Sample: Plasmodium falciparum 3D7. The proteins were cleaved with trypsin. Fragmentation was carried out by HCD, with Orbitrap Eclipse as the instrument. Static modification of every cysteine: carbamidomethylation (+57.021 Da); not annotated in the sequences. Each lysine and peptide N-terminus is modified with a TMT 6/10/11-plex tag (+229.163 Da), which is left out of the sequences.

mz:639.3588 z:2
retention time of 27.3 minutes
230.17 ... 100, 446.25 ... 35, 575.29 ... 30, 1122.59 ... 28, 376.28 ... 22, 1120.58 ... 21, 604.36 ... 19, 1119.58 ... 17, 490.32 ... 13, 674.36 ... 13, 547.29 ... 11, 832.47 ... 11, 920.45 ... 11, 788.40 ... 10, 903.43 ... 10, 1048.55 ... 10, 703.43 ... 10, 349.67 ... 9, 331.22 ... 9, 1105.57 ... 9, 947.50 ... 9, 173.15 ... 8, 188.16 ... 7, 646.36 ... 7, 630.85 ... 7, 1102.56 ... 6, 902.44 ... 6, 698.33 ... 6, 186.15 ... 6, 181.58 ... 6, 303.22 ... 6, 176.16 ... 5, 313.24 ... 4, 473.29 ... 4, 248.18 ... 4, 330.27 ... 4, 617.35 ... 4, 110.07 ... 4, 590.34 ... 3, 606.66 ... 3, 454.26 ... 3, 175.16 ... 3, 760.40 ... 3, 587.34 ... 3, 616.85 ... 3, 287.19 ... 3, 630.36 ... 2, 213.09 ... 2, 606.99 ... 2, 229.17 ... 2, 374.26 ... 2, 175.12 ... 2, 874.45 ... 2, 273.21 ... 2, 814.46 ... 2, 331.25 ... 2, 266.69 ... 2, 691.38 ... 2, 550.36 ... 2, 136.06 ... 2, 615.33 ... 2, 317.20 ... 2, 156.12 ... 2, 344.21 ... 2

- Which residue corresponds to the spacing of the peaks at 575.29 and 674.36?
  Taking the difference yields 99.07, in agreement with valine (V), residue mass 99.07.

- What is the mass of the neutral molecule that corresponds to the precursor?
  It is 1276.703 Da, since (m/z − 1.00728) × 2 gives that value.

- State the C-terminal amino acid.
  Lysine, written K.

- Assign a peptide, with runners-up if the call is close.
  TDEVNNK, probability 99%

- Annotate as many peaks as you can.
  230.17: intact tag
303.22: a1
331.22: b1
376.28: y1
446.25: b2
473.29: y2-NH3
490.32: y2
547.29: a3
575.29: b3
587.34: y3-NH3
604.36: y3
630.36: precursor-H2O++
630.85: precursor-NH3++
646.36: a4
674.36: b4
703.43: y4
760.40: a5
788.40: b5
814.46: y5-H2O
832.47: y5
874.45: a6
902.44: b6
947.50: y6

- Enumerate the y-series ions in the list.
  y1, y2, y3, y4, y5 and y6.

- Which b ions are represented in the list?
  b1, b2, b3, b4, b5 and b6.

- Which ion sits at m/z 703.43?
  m/z 703.43, ion y4, the last 4 residues (VNNK), charge 1+.

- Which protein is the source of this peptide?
  Eukaryotic translation initation factor 4 gamma (PF3D7_1312900, C0H5B1), residues 884 to 890.